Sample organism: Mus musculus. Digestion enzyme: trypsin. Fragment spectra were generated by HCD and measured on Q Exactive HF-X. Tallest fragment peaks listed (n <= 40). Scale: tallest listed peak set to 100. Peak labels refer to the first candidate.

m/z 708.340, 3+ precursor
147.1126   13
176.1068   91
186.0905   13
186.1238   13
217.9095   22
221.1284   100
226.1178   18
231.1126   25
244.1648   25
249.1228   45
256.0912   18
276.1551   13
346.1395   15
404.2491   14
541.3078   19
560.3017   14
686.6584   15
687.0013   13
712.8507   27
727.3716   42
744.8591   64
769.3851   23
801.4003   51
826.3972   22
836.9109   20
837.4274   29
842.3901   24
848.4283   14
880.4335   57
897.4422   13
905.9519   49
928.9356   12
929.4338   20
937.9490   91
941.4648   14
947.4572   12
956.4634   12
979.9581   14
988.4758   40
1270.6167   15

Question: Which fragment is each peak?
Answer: 147.1126 y1, 221.1284 a2, 231.1126 b2-H2O, 249.1228 b2, 276.1551 y2, 346.1395 b3-H2O, 404.2491 y3, 541.3078 y4, 687.0013 p-CH4SO³⁺, 727.3716 y6, 744.8591 y13²⁺, 801.4003 y14²⁺, 836.9109 y15²⁺, 842.3901 y7, 880.4335 y16²⁺, 905.9519 y17-CH4SO²⁺, 928.9356 y17-H2O²⁺, 929.4338 y17-NH3²⁺, 937.9490 y17²⁺, 941.4648 y8, 988.4758 y18²⁺

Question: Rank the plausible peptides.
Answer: FTDSAIAM[+15.9949]NSKVN[+0.9840]GEHKEK
Confidence: firm
Lower-ranked matches: n/a

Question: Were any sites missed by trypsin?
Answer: 2, on the C-terminal side of K11 and K17.

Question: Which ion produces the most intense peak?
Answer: m/z 221.1284: a2, the first 2 residues (FT), charge 1+, minus CO.

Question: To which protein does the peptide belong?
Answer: Ataxin-2-like protein (Atxn2l, Q7TQH0), residues 206 to 224.

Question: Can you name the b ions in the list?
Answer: b2.